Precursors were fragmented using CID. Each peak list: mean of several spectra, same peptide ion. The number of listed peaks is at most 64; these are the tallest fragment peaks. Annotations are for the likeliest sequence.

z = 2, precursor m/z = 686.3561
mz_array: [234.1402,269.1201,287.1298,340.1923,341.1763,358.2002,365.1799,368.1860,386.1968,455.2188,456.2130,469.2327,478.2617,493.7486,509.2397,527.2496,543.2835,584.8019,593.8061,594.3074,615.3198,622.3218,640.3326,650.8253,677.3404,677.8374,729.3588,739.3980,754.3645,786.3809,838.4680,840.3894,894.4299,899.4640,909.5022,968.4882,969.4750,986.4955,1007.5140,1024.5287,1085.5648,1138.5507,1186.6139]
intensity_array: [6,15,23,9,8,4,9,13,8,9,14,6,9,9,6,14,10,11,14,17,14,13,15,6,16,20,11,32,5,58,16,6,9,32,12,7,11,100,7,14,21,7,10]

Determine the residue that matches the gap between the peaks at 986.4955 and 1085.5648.
Here the gap is 99.0693, a match for valine (V) with its residue mass of 99.0684.

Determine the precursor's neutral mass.
Evaluating 2 × (m/z − 1.00728) gives 1370.698 Da.

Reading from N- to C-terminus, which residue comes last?
Lysine, symbol K.

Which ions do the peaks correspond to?
- y9, 986.4955
- y7, 786.3809
- y8, 899.4640
- b3, 287.1298
- y10, 1085.5648
- precursor-NH3^2+, 677.8374
- y11^2+ M+1, 594.3074
- precursor-H2O^2+, 677.3404
- b3-H2O, 269.1201
- y11^2+, 593.8061
- y5, 615.3198
- b4-H2O, 368.1860
- y9-NH3, 969.4750
- y11-H2O^2+, 584.8019
- y6, 729.3588
- y11, 1186.6139
- y10^2+, 543.2835
- y9^2+, 493.7486
- y4, 478.2617
- b5-H2O, 455.2188
- y3, 365.1799
- b9, 894.4299
- b4, 386.1968
- b10, 1007.5140
- y9-H2O, 968.4882
- b11, 1138.5507
- y12^2+, 650.8253
- y2, 234.1402
- a4, 358.2002

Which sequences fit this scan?
ANTVSLGNHLMSK
Assignment confidence: secure, 99%